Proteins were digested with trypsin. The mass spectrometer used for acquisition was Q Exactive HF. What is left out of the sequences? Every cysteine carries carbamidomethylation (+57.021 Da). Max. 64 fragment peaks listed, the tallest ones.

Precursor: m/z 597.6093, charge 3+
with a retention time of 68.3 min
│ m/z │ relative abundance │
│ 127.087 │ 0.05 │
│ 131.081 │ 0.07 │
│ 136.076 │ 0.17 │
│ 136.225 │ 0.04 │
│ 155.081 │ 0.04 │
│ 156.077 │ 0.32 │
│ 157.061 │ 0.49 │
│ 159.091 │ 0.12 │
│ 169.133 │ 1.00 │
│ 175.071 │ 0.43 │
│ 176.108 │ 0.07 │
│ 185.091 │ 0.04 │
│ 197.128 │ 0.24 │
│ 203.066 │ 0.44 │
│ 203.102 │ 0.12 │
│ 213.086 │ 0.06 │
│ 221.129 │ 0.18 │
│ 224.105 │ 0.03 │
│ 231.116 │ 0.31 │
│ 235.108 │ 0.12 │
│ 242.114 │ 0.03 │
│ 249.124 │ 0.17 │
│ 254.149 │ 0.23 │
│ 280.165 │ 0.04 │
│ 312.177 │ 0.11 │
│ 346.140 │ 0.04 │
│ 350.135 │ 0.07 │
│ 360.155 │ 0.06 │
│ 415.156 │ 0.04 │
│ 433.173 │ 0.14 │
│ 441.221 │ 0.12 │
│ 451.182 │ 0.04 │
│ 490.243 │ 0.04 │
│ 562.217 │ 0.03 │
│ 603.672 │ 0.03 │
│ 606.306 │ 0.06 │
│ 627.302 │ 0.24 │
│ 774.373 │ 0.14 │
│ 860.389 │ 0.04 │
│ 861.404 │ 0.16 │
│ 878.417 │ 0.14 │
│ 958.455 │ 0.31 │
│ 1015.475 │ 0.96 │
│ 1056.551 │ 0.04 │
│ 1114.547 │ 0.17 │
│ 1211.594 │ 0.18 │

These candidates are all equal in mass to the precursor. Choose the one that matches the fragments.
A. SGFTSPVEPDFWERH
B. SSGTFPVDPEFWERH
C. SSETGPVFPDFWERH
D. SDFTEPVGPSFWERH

D: SDFTEPVGPSFWERH. For the b and y ions, the match counts are 5 for A, 6 for B, 6 for C and 14 for D.

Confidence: 0.99
What each peak is: 156.077: y(1) +H | 312.177: y(2) +R | 441.221: y(3) +E | 627.302: y(4) +W | 774.373: y(5) +F | 861.404: y(6) +S | 958.455: y(7) +P | 1015.475: y(8) +G | 1114.547: y(9) +V | 1211.594: y(10) +P | 606.306: y(10)^2 | 203.066: b(2) +SD | 350.135: b(3) +F | 451.182: b(4) +T | 433.173: b(4)-H2O | 562.217: b(5)-H2O | 175.071: a(2) | 127.087: int. GP-CO | 155.081: int. GP | 169.133: int. PV-CO | 185.091: int. PS | 197.128: int. PV | 221.129: int. FT-CO | 224.105: int. GPS-H2O | 235.108: int. SF | 242.114: int. GPS | 249.124: int. FT | 254.149: int. PVG | 159.091: imm(W)